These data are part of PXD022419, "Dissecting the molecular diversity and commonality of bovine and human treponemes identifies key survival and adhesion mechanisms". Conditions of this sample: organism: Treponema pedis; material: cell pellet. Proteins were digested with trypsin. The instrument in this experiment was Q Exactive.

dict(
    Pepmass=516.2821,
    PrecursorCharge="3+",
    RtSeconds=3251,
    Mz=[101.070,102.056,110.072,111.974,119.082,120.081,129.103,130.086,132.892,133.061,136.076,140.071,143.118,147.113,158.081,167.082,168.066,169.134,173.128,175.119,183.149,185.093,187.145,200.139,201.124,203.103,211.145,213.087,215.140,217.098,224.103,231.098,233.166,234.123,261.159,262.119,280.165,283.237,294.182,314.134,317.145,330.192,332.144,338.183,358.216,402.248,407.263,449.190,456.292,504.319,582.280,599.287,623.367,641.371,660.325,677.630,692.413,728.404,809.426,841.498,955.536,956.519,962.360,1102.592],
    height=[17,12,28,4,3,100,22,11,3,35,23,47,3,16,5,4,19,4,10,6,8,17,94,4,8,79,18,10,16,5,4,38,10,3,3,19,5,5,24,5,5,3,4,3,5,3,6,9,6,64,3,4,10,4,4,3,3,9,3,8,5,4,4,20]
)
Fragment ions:
mz,ion
147.11,y(1) +K
294.18,y(2) +F
407.26,y(3) +L
504.32,y(4) +P
641.37,y(5) +H
728.40,y(6) +S
841.50,y(7) +L
955.54,y(8) +N
1102.59,y(9) +F
231.10,b(2) +TE
332.14,b(3) +T
129.10,y(1)-H2O
130.09,y(1)-NH3
213.09,b(2)-H2O
314.13,b(3)-H2O
203.10,a(2)
173.13,internal LS-CO
183.15,internal PL-CO
187.15,internal TI-CO
201.12,internal LS
211.15,internal PL
215.14,internal TI
233.17,internal IF-CO
234.12,internal FN-CO
261.16,internal IF
262.12,internal FN
338.18,internal LSH
102.06,imm E
110.07,imm H
120.08,imm F
First choice: TETIFNLSHPLFK (99%)
Mass error: +3.4 ppm
Intensity explained: 70%
Cleavages seen: 11 of 12
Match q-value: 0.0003
Source protein: GMP synthase [glutamine-hydrolyzing] (guaA, S5ZS62)
Protein positions: 109-121